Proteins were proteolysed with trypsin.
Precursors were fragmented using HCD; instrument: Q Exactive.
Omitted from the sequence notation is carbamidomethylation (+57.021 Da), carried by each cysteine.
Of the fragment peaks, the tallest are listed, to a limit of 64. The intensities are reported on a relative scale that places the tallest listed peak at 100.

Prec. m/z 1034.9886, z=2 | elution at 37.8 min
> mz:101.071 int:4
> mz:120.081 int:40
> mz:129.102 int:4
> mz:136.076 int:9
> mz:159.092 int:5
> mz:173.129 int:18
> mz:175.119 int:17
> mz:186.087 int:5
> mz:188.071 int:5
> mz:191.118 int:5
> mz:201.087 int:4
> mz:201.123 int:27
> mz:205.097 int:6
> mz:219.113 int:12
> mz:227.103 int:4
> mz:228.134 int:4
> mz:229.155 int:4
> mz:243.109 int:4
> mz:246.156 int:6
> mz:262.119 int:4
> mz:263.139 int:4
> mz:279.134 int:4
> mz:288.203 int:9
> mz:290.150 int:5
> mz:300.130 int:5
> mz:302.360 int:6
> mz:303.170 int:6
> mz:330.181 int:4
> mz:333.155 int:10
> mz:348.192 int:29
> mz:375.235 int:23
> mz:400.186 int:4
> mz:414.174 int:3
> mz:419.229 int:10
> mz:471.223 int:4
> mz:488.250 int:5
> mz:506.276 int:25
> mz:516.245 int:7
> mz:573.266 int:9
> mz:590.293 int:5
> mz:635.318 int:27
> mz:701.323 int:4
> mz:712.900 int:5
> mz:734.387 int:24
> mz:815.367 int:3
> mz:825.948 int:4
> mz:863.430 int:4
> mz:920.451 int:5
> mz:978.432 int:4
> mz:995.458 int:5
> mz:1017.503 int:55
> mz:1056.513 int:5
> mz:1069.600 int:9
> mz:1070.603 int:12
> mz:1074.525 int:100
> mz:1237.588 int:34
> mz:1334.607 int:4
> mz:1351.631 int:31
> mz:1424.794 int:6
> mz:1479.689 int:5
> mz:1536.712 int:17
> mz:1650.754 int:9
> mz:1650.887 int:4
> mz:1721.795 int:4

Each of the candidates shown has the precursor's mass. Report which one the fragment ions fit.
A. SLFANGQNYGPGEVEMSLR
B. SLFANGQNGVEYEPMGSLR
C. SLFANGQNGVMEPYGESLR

A, namely SLFANGQNYGPGEVEMSLR.

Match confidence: 99%
Fragment assignments: y10 at 1074.525, y9 at 1017.503, imm. F at 120.081, y11 at 1237.588, y12 at 1351.631, b3 at 348.192, b2 at 201.123, y5 at 635.318, y4 at 506.276, y6 at 734.387, y3 at 375.235, a2 at 173.129, y1 at 175.119, y14 at 1536.712, internal-FA at 219.113, b4 at 419.229, internal-FAN at 333.155, y15 at 1650.754, y2 at 288.203, imm. Y at 136.076, b6-NH3 at 573.266, b5-NH3 at 516.245, y10-H2O at 1056.513, internal-NGQ at 300.130, y8 at 920.451, internal-FA-CO at 191.118, b6 at 590.293, y13 at 1479.689, b9 at 995.458, internal-AN at 186.087, b9-NH3 at 978.432, y7 at 863.430, internal-QN at 243.109, b3-H2O at 330.181, y16 at 1721.795, b7-NH3 at 701.323, y12-NH3 at 1334.607, imm. Q at 101.071, b8-NH3 at 815.367, internal-NGQN at 414.174